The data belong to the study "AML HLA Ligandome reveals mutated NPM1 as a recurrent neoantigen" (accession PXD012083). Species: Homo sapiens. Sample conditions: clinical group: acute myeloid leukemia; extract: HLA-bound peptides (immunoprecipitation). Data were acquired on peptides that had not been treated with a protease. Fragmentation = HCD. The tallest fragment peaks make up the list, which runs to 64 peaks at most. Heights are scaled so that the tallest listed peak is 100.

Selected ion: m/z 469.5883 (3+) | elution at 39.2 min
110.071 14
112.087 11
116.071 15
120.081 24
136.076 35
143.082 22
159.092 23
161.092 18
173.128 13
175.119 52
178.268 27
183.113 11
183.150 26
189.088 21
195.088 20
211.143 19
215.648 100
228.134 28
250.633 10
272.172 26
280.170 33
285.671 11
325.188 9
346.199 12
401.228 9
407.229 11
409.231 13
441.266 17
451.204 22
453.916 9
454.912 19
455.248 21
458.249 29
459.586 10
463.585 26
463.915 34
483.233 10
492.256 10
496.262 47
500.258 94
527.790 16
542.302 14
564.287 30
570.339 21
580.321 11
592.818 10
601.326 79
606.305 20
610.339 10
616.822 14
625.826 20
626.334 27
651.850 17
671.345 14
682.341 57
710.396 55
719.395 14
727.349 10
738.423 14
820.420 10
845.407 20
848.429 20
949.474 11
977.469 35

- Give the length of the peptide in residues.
  The peptide is 11 residues long.

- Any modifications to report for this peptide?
  Modifications to report: none.

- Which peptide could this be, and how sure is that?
  1. STFRNIEEVRR (prob. 0.99)

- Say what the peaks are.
  immonium R-NH3 at 112.087; immonium F at 120.081; a2 at 161.092; y1 at 175.119; b2 at 189.088; y3++ at 215.648; y4++ at 280.170; y6++ at 401.228; y7++ at 458.249; p-H2O+++ at 463.585; p-NH3+++ at 463.915; b4 at 492.256; y8-NH3++ at 527.790; y4-NH3 at 542.302; y9-NH3++ at 601.326; b5 at 606.305; b10++ at 616.822; y10-NH3++ at 651.850; y5-NH3 at 671.345; b6 at 719.395; b7 at 848.429; a8 at 949.474; b8 at 977.469

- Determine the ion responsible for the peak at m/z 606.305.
  m/z 606.305 represents b5, namely the first 5 residues (STFRN), charge 1+.

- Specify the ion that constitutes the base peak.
  The ion y3++ accounts for m/z 215.648: the last 3 residues (VRR), charge 2+.

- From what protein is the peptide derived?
  DENN domain-containing protein 3 (DENND3, A2RUS2), residues 759 to 769.